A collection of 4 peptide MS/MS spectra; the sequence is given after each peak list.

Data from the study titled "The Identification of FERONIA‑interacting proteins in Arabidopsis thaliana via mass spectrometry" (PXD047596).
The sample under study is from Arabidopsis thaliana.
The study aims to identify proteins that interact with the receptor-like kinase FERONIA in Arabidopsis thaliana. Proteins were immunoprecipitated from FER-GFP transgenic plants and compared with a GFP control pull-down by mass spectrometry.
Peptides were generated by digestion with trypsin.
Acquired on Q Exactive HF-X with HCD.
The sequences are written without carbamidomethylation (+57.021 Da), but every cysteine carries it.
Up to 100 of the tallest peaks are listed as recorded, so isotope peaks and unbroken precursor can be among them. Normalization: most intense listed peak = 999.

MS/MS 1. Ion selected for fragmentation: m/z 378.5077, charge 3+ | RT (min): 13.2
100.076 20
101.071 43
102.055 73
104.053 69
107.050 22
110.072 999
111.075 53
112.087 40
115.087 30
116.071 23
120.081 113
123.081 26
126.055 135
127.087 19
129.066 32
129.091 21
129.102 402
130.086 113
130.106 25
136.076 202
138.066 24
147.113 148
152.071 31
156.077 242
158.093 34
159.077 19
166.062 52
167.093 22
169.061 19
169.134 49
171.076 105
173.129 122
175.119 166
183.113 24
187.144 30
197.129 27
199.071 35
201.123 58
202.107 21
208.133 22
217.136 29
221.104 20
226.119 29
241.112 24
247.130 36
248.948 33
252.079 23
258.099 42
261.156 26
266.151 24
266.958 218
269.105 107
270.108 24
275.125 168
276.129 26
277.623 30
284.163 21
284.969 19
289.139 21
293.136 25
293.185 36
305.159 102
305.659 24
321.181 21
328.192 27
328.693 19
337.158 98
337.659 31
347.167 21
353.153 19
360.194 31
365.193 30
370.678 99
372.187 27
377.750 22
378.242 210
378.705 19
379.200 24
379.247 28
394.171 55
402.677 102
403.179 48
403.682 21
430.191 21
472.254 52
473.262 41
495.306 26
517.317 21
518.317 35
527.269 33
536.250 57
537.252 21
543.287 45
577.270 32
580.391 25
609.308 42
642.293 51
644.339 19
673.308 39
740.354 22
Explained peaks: 147.11: y1 +K; 261.16: y2 +N; 536.25: y4 +M[Oxidation]Q; 673.31: y5 +H; 337.16: y5(2+); 402.68: y6(2+) +M; 129.10: y1-H2O; 130.09: y1-NH3; 372.19: y3-NH3; 472.25: y4-CH4SO; 609.31: y5-CH4SO; 305.16: y5-CH4SO(2+); 740.35: y6-CH4SO; 370.68: y6-CH4SO(2+); 199.07: b2-H2O; 102.06: a1; 101.07: immonium Q; 104.05: immonium M; 110.07: immonium H; 111.08: immonium H 13C; 130.11: y1-H2O 13C; 305.66: y5-CH4SO(2+) 13C; 337.66: y5(2+) 13C; 403.18: y6(2+) 13C; 403.68: y6(2+) 13C2; 537.25: y4 13C
Best hit: ESIMHM[Oxidation]QNK
Estimated confidence: 0.99

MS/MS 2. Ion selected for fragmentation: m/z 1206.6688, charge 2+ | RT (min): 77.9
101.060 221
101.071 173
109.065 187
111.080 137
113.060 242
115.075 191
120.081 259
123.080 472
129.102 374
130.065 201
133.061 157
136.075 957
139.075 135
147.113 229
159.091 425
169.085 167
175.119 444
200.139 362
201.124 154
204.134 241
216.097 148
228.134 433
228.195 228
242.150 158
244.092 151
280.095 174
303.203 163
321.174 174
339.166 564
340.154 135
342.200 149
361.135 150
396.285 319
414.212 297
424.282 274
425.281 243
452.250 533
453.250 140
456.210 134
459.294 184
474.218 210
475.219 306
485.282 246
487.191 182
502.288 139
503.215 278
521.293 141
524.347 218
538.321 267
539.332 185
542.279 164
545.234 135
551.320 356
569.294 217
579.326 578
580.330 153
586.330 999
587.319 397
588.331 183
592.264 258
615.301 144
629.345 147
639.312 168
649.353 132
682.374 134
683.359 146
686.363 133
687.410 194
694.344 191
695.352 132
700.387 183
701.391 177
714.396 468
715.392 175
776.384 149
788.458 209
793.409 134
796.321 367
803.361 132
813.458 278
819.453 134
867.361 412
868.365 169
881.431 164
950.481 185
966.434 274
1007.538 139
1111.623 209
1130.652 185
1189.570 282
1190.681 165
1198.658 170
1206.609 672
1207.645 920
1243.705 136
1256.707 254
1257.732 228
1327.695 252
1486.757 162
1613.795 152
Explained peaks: 147.11: y1 +K; 204.13: y2 +G; 303.20: y3 +V; 459.29: y5 +GV; 588.33: y6 +E; 788.46: y8 +SL; 1130.65: y11 +TLQ; 1243.71: y12 +I; 228.13: b2 +NI; 414.21: b3 +W; 129.10: y1-H2O; 881.43: b8-NH3; 200.14: a2; 101.07: immonium Q; 159.09: immonium W
Best hit: NIWANDLAASLITLQSLEGVVGK
Estimated confidence: 0.90

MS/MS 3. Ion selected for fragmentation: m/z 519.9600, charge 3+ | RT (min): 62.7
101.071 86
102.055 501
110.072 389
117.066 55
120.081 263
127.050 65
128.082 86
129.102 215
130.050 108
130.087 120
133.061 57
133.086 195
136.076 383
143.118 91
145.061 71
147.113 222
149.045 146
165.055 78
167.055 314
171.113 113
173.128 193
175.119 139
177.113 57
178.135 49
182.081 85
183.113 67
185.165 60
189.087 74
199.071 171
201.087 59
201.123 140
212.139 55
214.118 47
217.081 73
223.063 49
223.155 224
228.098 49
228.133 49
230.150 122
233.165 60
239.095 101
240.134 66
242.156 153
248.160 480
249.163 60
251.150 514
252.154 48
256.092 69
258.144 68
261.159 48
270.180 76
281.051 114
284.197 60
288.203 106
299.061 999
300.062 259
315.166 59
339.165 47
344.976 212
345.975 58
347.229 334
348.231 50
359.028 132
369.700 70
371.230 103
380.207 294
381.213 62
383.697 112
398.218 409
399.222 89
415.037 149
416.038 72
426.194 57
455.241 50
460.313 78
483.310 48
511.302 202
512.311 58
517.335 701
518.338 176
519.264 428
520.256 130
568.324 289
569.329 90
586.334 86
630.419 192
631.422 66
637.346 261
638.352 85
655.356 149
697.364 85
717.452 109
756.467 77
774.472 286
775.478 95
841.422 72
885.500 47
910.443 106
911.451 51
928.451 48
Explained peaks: 147.11: y1 +K; 248.16: y2 +T; 347.23: y3 +V; 460.31: y4 +I; 517.34: y5 +G; 630.42: y6 +L; 717.45: y7 +S; 774.47: y8 +G; 251.15: b2 +HL; 398.22: b3 +F; 511.30: b4 +I; 568.32: b5 +G; 655.36: b6 +S; 841.42: b8 +EG; 928.45: b9 +S; 129.10: y1-H2O; 130.09: y1-NH3; 230.15: y2-H2O; 756.47: y8-H2O; 885.50: y9-H2O; 380.21: b3-H2O; 637.35: b6-H2O; 383.70: b7-H2O(2+); 910.44: b9-H2O; 223.16: a2; 483.31: a4; 117.07: internal GS-CO; 127.05: internal GS-H2O; 143.12: internal IG-CO; 145.06: internal GS; 171.11: internal IG; 173.13: internal SL-CO; 183.11: internal SL-H2O; 189.09: internal SE-CO; 199.07: internal SE-H2O; 201.12: internal SL; 217.08: internal SE; 233.17: internal LF-CO; 240.13: internal IGS-H2O; 258.14: internal IGS; 261.16: internal LF; 270.18: internal GIV; 284.20: internal LGI; 315.17: internal GSLG; 371.23: internal SLGI; 102.06: immonium E; 110.07: immonium H; 120.08: immonium F; 249.16: y2 13C; 252.15: b2 13C; 348.23: y3 13C; 381.21: b3-H2O 13C; 399.22: b3 13C; 518.34: y5 13C; 569.33: b5 13C; 631.42: y6 13C; 638.35: b6-H2O 13C; 775.48: y8 13C; 911.45: b9-H2O 13C
Best hit: HLFIGSEGSLGIVTK
Estimated confidence: 0.99

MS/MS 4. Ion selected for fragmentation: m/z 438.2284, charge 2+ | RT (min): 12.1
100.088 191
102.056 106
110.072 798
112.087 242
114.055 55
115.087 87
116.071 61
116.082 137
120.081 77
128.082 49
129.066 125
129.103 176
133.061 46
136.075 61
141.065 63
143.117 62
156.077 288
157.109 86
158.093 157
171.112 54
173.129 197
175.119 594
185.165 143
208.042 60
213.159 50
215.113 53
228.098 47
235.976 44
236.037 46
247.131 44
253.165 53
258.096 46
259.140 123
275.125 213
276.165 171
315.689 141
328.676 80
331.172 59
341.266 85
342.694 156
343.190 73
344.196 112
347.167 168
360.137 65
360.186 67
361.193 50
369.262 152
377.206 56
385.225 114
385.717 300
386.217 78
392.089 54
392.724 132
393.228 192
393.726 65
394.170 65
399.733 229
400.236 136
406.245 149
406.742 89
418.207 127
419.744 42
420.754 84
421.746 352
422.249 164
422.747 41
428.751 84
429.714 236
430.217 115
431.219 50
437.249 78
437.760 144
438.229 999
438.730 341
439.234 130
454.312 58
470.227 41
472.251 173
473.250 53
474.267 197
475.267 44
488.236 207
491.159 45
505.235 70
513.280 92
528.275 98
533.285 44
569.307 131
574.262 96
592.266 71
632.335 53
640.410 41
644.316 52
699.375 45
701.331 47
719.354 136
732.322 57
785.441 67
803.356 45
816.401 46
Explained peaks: 175.12: y1 +R; 533.29: y5; 719.35: y7 +GE; 513.28: b5; 644.32: b6 +M; 701.33: b7 +G; 157.11: y1-H2O; 158.09: y1-NH3; 215.11: y2-NH3; 429.71: precursor-NH3(2+); 438.23: precursor(2+); 102.06: immonium E; 112.09: immonium R-NH3; 430.22: precursor-NH3(2+) 13C; 438.73: precursor(2+) 13C; 439.23: precursor(2+) 13C2
Best hit: RGEVAMGR
Estimated confidence: 0.90